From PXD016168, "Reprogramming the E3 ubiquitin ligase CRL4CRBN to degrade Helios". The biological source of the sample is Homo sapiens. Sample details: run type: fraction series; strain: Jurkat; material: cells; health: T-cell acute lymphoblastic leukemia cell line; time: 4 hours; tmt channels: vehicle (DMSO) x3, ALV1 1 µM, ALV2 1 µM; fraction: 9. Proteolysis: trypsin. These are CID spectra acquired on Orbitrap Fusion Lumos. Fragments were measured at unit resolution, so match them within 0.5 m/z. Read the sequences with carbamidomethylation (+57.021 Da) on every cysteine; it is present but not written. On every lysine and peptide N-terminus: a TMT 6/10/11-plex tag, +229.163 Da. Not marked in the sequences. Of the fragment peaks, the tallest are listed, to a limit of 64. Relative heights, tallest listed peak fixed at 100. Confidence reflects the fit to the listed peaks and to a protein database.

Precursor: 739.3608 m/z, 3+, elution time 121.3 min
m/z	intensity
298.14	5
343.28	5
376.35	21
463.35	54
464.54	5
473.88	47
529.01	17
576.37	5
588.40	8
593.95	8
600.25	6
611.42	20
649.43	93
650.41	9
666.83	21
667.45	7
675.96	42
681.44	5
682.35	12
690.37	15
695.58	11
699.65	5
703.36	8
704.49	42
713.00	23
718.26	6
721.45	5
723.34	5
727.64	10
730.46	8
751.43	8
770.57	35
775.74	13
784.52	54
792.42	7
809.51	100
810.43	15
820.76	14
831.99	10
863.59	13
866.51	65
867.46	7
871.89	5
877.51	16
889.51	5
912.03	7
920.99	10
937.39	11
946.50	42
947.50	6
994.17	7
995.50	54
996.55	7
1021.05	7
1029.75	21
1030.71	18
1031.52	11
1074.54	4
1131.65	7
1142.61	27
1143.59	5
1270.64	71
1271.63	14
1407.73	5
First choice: IMNYDEFQHCWSK (confidence 0.99)
Modifications: only the fixed ones; Chemical formula: C94[13C]8H148N22[15N]2O27S2; Monoisotopic mass: 2215.0596 Da; Share of listed intensity explained: 76%; Bond coverage: 12 of 12; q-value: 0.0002; Source protein: DNA dC->dU-editing enzyme APOBEC-3G (APOBEC3G, Q9HC16); Position in protein: 151-163; Observed mass: 2215.061 Da
Ions assigned: 376.35: y1+, 463.35: y2+, 649.43: y3+, 809.51: y4+, 946.50: y5+, 473.88: y5++, 1074.54: y6+, 611.42: y7++, 675.96: y8++, 871.89: y11++, 937.39: y12++, 343.28: b1+, 588.40: b3+, 751.43: b4+, 866.51: b5+, 995.50: b6+, 1142.61: b7+, 1270.64: b8+, 1407.73: b9+, 704.49: b9++, 784.52: b10++, 877.51: b11++, 920.99: b12++, 792.42: y4-NH3+, 529.01: y6-H2O++, 666.83: y8-H2O++, 695.58: b9-H2O++, 912.03: b12-H2O++, 464.54: y2+ isotope, 650.41: y3+ isotope, 810.43: y4+ isotope, 867.46: b5+ isotope, 947.50: y5+ isotope, 996.55: b6+ isotope, 1143.59: b7+ isotope, 1271.63: b8+ isotope